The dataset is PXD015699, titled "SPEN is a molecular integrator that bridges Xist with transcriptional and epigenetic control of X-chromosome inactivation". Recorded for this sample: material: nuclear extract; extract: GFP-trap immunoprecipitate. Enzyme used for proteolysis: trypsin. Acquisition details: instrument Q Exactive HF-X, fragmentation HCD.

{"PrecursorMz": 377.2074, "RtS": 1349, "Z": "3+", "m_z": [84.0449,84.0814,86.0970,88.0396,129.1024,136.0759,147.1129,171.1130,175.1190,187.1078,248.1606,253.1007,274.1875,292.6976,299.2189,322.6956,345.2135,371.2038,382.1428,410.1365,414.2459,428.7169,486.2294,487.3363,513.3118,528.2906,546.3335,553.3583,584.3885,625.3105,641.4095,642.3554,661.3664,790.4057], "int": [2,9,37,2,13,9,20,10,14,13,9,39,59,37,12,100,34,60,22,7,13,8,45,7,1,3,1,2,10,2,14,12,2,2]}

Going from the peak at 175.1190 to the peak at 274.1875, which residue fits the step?
The gap comes to 99.0685. The residue that fits is valine (V), residue mass 99.0684.

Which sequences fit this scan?
DVRDVRDVR
Confidence: 95%

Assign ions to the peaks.
y_5^2+ = 322.6956, b_3 = 371.2038, y_2 = 274.1875, b_4 = 486.2294, y_1 = 175.1190, a_2 = 187.1078, b_7^2+ = 428.7169, y_4-NH3 = 528.2906, a_1 = 88.0396